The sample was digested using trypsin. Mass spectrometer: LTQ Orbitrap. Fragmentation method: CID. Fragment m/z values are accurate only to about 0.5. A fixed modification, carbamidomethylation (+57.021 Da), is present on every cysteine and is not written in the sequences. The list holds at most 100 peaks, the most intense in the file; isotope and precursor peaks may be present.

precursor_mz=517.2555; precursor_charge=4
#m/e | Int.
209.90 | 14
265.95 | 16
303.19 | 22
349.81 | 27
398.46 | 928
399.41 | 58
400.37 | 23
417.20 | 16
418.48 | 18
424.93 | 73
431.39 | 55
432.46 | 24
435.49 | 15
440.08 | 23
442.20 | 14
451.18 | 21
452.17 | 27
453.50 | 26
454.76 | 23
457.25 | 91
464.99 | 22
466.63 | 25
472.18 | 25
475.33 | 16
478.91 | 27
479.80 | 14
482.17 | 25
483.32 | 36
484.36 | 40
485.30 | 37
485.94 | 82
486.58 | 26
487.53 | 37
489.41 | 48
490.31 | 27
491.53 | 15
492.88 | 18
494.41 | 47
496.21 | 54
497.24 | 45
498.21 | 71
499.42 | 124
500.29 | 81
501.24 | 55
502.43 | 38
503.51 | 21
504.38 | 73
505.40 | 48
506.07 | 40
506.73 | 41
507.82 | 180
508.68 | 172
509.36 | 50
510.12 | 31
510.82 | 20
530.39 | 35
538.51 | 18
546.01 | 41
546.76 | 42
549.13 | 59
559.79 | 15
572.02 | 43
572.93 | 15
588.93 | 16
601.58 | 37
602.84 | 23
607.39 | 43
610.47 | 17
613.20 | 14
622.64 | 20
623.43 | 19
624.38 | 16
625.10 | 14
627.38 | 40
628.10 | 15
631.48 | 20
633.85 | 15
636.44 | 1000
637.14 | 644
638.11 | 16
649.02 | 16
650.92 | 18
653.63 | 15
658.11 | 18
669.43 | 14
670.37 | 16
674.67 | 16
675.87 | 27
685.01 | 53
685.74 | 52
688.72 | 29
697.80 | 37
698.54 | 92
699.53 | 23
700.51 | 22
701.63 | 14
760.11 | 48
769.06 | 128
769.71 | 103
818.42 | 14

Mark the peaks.
mz,ion
303.19,y2
398.46,y7(2+)
457.25,b12(3+)
530.39,y4
636.44,b11(2+)
698.54,y6
699.53,y6 iso1
769.06,b14(2+)

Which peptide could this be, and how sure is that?
EREEAARNDAEPPAVQQR
Chance of being right: 0.99

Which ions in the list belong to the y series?
y2, y4, y6 and y7.